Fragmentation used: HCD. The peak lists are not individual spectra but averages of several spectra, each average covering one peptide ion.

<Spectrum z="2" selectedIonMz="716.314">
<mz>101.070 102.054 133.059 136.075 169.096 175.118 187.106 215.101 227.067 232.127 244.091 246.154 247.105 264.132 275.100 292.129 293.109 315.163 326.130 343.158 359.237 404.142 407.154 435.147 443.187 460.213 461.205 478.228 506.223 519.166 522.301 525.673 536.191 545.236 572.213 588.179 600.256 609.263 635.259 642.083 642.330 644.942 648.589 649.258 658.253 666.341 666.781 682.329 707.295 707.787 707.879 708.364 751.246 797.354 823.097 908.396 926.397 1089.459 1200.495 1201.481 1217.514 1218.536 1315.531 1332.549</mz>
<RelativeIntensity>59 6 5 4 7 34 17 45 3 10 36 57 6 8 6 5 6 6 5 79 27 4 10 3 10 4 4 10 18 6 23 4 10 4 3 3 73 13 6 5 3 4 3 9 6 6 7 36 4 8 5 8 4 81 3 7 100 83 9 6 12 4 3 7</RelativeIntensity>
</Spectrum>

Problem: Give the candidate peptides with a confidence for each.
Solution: VDQYEDC(+57.02)YLAR, probability 99%

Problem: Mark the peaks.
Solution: 101.070 -> immonium Q; 102.054 -> immonium E; 136.075 -> immonium Y; 175.118 -> y1; 187.106 -> a2; 215.101 -> b2; 244.091 -> internal DQ; 246.154 -> y2; 264.132 -> internal QY-28; 275.100 -> internal YE-18; 292.129 -> internal QY; 293.109 -> internal YE; 315.163 -> a3; 326.130 -> b3-17; 343.158 -> b3; 359.237 -> y3; 407.154 -> internal DQY; 478.228 -> a4; 506.223 -> b4; 522.301 -> y4; 536.191 -> internal DQYE; 545.236 -> y8^2; 600.256 -> y9-18^2; 609.263 -> y9^2; 635.259 -> b5; 658.253 -> y10-17^2; 666.781 -> y10^2; 682.329 -> y5; 707.295 -> precursor-18^2; 707.787 -> precursor-17^2; 797.354 -> y6; 908.396 -> y7-18; 926.397 -> y7; 1089.459 -> y8; 1200.495 -> y9-17; 1201.481 -> y9-17 isotope; 1217.514 -> y9; 1218.536 -> y9 isotope; 1315.531 -> y10-17; 1332.549 -> y10

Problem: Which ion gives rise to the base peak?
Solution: At m/z 926.397: y7, corresponding to the last 7 residues (EDCYLAR), charge 1+.